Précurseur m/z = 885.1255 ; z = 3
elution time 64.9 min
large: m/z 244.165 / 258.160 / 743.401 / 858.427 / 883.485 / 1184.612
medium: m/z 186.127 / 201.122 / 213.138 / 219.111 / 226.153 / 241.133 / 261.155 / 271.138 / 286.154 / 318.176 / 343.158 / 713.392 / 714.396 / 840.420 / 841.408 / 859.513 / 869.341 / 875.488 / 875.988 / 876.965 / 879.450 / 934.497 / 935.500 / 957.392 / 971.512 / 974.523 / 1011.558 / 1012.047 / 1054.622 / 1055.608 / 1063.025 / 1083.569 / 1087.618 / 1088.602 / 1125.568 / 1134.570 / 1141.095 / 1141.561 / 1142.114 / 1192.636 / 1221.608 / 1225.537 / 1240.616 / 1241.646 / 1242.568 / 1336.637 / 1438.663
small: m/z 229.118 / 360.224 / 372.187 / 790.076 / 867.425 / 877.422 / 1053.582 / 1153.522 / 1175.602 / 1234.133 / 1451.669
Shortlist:
1) WVSDGSPTHSSTPVKIDGALQFVPK | 90%
Monoisotopic mass: 2652.3548 Da
Share of listed intensity explained: 36%
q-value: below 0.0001
Measured neutral mass: 2652.355 Da
Interpreted peaks: y2 at 244.17; y8 at 859.51; y9 at 974.52; y10 at 1087.62; y19++ at 1011.56; y21++ at 1083.57; y22++ at 1141.10; y23++ at 1184.61; y23+++ at 790.08; y24++ at 1234.13; b2 at 286.15; b14 at 1438.66; b16++ at 840.42; y2-H2O at 226.15; y23-H2O++ at 1175.60; a2 at 258.16; precursor-NH3+++ at 879.45; internal-GSPT at 343.16
Probably mixed in: FATDDSYLDPTNLNGK, charge 2, m/z 885.91; its peaks: b2 at 219.11; y3 at 318.18; y7 at 743.40; y8 at 858.43; y9 at 971.51; y10 at 1134.57; y11 at 1221.61; y12 at 1336.64; y13 at 1451.67

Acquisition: Species: Nasonia vitripennis. The protease here was trypsin. Measurements were performed with Q Exactive HF as the instrument.